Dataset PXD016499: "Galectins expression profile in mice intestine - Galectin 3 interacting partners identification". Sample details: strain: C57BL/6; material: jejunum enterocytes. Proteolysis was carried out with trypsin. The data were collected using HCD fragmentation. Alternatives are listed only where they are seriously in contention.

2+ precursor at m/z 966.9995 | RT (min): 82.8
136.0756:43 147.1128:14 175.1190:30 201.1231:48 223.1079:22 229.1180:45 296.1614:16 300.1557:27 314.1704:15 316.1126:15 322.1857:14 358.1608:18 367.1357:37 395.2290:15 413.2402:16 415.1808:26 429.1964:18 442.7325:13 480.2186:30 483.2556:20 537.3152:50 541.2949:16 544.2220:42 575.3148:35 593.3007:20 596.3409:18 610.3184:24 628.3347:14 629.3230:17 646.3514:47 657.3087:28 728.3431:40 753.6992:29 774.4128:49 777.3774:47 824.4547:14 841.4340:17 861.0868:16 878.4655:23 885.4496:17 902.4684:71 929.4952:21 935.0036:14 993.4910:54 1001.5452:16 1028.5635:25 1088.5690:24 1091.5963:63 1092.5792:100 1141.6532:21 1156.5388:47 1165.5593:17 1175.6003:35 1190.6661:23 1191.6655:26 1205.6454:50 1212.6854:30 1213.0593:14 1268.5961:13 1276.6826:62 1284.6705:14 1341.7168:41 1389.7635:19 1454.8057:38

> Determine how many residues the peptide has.
17 residues in total.

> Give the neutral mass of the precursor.
Mass (neutral) 1931.984 Da, computed as (m/z − 1.00728) × 2.

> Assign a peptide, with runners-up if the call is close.
DLADELALVDVM[Oxidation]EDKLK
Confidence: firm, 99%
Could also be: none

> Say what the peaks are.
y11	1276.6826
y8	993.4910
y10	1205.6454
a2	201.1231
b2	229.1180
b5	544.2220
b7	728.3431
y11-CH4SO	1212.6854
b6	657.3087
b3	300.1557
b4	415.1808
y9-CH4SO	1028.5635
y7	878.4655
y8-CH4SO	929.4952
y10-CH4SO	1141.6532
y12	1389.7635
internal-DEL	358.1608
internal-LADE	429.1964
b8	841.4340
internal-ELA-H2O	296.1614
internal-ADE	316.1126
internal-ELA	314.1704
y1	147.1128
Looks chimeric with: DNHLLGTFDLTGIPPAPR, charge 2, m/z 967.51; its peaks: y1 175.1190, b3 367.1357, b4 480.2186, y5 537.3152, b5 593.3007, y13 1341.7168, y14 1454.8057